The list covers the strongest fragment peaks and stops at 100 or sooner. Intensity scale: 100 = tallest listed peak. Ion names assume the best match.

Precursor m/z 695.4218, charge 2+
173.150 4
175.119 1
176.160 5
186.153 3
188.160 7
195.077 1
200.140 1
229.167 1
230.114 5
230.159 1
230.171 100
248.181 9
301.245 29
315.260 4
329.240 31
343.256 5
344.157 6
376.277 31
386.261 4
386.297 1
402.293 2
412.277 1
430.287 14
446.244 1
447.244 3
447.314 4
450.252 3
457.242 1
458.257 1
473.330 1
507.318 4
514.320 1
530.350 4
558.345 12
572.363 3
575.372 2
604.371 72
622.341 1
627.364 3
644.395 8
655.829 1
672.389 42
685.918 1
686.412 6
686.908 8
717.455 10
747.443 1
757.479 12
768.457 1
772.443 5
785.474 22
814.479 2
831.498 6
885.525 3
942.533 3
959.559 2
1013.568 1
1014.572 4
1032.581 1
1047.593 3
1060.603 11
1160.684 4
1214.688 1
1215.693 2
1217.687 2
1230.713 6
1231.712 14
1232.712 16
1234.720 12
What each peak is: 230.171 -> intact tag, 604.371 -> y3, 672.389 -> b4, 329.240 -> b1, 376.277 -> y1, 301.245 -> a1, 785.474 -> b5, 430.287 -> b2, 558.345 -> b3, 757.479 -> a5, 1060.603 -> y7, 717.455 -> y4, 644.395 -> a4, 686.908 -> precursor-NH3^2 M+1, 686.412 -> precursor-NH3^2, 831.498 -> y5, 344.157 -> int. TQN, 230.114 -> int. TQ, 1014.572 -> b7 M+1, 507.318 -> y2, 530.350 -> a3, 942.533 -> y6-NH3, 959.559 -> y6, 814.479 -> y5-NH3, 402.293 -> a2, 685.918 -> precursor-H2O^2, 1013.568 -> b7, 457.242 -> int. TQNL, 412.277 -> b2-H2O
Top candidate: [TMT6plex]-VTQNLPMK[TMT6plex] as its M+1 isotope, probability 90%
Mods: a TMT 6/10/11-plex tag on the N-terminus and a TMT 6/10/11-plex tag on K8 | Monoisotopic mass: 1387.8263 Da | Explained intensity: 76% | Stretches of unproven order: none

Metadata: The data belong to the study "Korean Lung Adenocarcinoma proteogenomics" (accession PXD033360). The specimen is from Homo sapiens. Sample details: material: lung tissue; clinical group: never-smoker lung adenocarcinoma without EGFR or ALK alteration; extract: tryptic peptides, high-pH reversed-phase fraction, global proteome; fraction: 16. The proteins had been digested by trypsin. Instrument: Q Exactive; fragmentation: HCD.